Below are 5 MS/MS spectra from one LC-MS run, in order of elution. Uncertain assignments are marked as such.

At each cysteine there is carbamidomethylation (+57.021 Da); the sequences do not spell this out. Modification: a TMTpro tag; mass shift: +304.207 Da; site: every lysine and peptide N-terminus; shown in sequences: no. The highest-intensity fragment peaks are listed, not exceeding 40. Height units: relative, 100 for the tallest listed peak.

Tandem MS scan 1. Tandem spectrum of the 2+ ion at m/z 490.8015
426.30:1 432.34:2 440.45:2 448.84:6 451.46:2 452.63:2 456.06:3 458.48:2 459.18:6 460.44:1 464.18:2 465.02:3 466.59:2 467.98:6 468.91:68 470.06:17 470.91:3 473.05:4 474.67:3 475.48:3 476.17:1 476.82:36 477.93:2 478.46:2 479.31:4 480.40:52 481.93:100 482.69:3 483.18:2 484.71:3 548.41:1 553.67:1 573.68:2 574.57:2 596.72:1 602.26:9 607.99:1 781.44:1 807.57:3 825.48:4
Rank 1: no confident match

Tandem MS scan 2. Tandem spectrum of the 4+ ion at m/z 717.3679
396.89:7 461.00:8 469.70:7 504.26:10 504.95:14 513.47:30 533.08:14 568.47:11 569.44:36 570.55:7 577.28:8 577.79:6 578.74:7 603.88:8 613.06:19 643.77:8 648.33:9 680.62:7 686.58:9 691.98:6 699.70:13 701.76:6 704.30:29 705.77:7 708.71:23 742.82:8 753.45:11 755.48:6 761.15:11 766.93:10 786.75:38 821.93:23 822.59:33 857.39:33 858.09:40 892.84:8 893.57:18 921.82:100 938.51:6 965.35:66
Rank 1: unidentified

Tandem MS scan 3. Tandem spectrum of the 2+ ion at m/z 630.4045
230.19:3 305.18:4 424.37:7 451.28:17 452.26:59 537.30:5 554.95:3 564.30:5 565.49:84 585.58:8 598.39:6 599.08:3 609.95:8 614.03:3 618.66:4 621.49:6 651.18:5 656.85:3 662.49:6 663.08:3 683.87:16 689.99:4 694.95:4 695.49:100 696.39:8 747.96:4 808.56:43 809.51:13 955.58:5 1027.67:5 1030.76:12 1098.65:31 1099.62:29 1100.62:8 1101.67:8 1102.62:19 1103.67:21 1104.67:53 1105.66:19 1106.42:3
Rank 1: no confident match

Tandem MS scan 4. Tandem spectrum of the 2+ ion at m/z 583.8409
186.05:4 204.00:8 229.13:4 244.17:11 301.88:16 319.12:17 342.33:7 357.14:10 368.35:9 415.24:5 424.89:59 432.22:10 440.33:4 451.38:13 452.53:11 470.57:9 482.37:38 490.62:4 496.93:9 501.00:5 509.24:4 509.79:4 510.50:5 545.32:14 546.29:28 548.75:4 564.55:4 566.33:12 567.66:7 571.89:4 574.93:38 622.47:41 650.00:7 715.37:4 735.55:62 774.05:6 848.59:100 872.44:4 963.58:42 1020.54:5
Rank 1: no reliable match

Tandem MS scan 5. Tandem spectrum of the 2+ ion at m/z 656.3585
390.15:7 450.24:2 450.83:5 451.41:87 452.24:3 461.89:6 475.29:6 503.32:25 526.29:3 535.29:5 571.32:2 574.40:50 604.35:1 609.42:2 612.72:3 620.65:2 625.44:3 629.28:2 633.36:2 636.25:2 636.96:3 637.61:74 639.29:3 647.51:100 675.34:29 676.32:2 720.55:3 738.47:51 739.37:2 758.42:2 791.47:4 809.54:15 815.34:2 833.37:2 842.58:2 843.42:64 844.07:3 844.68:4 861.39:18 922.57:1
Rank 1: unidentified

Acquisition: The sample is from Mus musculus. Proteomics part of a multi-omics study of retinal aging across nine genetically diverse mouse strains (C57BL/6J, 129S1/SvImJ, NZO/HlLtJ, WSB/EiJ, CAST/EiJ, PWK/PhJ, NOD/ShiLtJ, A/J, BALB/cJ) at 4, 12 and 18+ months in both sexes. Retinal samples were randomized into TMTpro 16-plex multiplexes with a pooled carrier channel, so each run mixes strains and ages. Sample details: material: retina; mixed conditions: nine mouse strains at 4, 12 and 18 months, both sexes, plus pooled carrier channel. The proteins underwent trypsin digestion. The spectra come from Orbitrap Eclipse, and fragmentation was by CID. The fragment scans are low resolution (about ±0.5 m/z).